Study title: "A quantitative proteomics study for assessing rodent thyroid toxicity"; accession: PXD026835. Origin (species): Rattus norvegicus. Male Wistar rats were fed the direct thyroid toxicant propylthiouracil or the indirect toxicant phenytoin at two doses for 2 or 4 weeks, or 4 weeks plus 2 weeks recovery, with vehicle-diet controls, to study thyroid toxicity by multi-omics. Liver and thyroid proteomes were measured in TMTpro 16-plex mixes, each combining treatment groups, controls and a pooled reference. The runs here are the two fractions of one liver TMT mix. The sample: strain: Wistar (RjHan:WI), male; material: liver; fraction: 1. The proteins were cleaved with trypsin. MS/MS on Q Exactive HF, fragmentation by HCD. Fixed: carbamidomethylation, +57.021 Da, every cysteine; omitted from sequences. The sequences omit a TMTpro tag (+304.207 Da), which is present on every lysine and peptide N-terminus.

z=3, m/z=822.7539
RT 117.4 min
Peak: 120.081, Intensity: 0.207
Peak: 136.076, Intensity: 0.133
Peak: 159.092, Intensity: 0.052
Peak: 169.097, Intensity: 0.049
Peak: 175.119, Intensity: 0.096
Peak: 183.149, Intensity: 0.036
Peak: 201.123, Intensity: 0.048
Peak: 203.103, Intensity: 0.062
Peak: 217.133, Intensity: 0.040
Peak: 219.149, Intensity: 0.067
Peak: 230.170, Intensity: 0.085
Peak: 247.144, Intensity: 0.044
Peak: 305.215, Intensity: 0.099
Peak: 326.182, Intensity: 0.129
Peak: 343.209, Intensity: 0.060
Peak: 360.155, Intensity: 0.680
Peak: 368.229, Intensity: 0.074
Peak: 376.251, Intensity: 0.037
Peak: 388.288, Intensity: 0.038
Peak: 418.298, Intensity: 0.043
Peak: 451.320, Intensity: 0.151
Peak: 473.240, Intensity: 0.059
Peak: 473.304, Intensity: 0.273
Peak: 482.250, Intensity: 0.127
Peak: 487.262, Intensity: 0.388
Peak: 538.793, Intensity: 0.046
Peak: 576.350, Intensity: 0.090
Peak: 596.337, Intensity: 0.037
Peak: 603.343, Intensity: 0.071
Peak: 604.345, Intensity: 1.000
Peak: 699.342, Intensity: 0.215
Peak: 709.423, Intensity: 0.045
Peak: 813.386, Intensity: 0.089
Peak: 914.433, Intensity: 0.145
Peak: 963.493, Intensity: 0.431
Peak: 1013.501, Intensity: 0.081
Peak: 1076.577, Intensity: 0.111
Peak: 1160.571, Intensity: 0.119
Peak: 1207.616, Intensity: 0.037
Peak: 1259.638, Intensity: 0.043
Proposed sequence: PAMPFDLMVFVTNPDGSPAR (99%)
Chemical formula: C105[13C]7H173N25[15N]2O31S2 | Calculated mass: 2465.2408 Da | Precursor mass error: -0.4 ppm | Explained intensity: 81% | Backbone bonds with an ion: 13 of 19 | Protein: Complement C3 (C3, P01026) | Measured neutral mass: 2465.240 Da | Stretches of unproven order: P1-A2, P4-D6, P14-D15, G16-S17, P18-A19
Annotated peaks:
120.081: immonium F
169.097: internal PA
175.119: y1
201.123: internal VT
219.149: internal VF-CO
247.144: internal VF
305.215: cleaved tag
326.182: y3-NH3
343.209: y3
360.155: internal PFD
473.240: internal PFDL
473.304: b2
487.262: y5
576.350: a3
604.345: b3
699.342: y7
813.386: y8
914.433: y9
963.493: b6
1013.501: y10
1076.577: b7
1160.571: y11
1207.616: b8
1259.638: y12